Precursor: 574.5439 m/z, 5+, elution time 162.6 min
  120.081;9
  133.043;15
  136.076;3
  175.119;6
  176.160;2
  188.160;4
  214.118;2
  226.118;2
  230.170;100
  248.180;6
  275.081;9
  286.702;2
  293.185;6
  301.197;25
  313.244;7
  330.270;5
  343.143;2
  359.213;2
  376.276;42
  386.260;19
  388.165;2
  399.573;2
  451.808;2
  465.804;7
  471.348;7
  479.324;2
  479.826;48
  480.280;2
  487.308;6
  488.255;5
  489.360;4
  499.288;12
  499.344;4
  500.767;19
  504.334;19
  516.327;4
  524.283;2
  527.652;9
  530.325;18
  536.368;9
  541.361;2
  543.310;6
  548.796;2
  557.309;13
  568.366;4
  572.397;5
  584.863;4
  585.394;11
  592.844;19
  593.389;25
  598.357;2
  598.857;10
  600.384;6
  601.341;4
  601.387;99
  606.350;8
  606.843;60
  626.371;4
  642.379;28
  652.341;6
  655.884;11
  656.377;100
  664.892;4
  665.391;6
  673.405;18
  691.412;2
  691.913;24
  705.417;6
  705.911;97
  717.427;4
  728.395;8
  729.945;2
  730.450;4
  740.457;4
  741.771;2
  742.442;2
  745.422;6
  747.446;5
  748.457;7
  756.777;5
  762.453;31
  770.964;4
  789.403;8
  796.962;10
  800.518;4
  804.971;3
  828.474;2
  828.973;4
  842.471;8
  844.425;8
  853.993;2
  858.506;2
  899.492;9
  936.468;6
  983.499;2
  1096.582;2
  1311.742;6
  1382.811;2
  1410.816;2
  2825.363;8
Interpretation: (tmt)-EELQDRLVVVLC(cam)NLK(tmt)PQK(tmt) (99%)
Modified residues: a TMT 6/10/11-plex tag on the N-terminus, carbamidomethylation on C12, a TMT 6/10/11-plex tag on K15 and a TMT 6/10/11-plex tag on K18; Elemental formula: C119[13C]12H225N30[15N]3O35S; Theoretical neutral mass: 2867.6875 Da; Error: -1.5 ppm; Share of listed intensity explained: 69%; Bonds covered: 16 of 17; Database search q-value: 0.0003; Organism: Homo sapiens; Order taken from the database: Q4-D5
Peak labels: {"376.276": "y1", "504.334": "y2", "601.387": "y3", "301.197": "y3++", "479.826": "y4++", "536.368": "y5++", "593.389": "y6++", "673.405": "y7++", "729.945": "y8++", "359.213": "b1", "488.255": "b2", "601.341": "b3", "844.425": "b5", "500.767": "b6++", "557.309": "b7++", "606.843": "b8++", "1311.742": "b9", "656.377": "b9++", "1410.816": "b10", "705.911": "b10++", "762.453": "b11++", "842.471": "b12++", "899.492": "b13++", "756.777": "b15+++", "487.308": "y2-NH3", "664.892": "y7-NH3++", "770.964": "y9-NH3++", "983.499": "b6-NH3", "1096.582": "b7-NH3", "548.796": "b7-NH3++", "1382.811": "a10", "226.118": "internal PQ", "275.081": "internal C(cam)N", "388.165": "internal LC(cam)N", "471.348": "internal LK(tmt)", "585.394": "internal NLK(tmt)", "745.422": "internal C(cam)NLK(tmt)", "133.043": "immonium C(cam)", "230.170": "tag ion", "665.391": "y7-NH3++ M+1"}

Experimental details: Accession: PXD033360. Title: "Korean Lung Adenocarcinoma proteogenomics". The sample material stems from Homo sapiens. Recorded for this sample: material: lung tissue; clinical group: never-smoker lung adenocarcinoma without EGFR or ALK alteration; extract: tryptic peptides, high-pH reversed-phase fraction, global proteome; fraction: 23. Digestion was done with trypsin. Instrument = Q Exactive; fragmentation = HCD.